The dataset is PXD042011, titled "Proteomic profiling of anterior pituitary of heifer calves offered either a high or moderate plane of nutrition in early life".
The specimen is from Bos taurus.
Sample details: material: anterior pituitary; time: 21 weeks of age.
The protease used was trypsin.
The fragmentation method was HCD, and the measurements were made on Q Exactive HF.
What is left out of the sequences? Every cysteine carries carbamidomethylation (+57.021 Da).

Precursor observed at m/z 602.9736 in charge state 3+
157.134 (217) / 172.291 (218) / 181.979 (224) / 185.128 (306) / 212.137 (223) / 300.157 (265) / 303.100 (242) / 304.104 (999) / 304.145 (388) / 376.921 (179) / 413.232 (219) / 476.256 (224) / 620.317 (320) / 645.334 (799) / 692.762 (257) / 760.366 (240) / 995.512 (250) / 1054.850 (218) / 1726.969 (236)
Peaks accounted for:
645.334,y5
760.366,y6 +D
300.157,b3 +LGE
413.232,b4 +L
Best candidate: LGELLNPFYDPSQWK, 0.90
Modifications: none | Calculated monoisotopic mass: 1805.8988 Da | Precursor error: +0.1 ppm | Share of listed intensity explained: 25% | Bond coverage: 4 of 14 | Protein match: Secretogranin-1 (CHGB, P23389) | Observed mass: 1805.899 Da | Order taken from the database: L1-E3, L5-Y9, P11-K15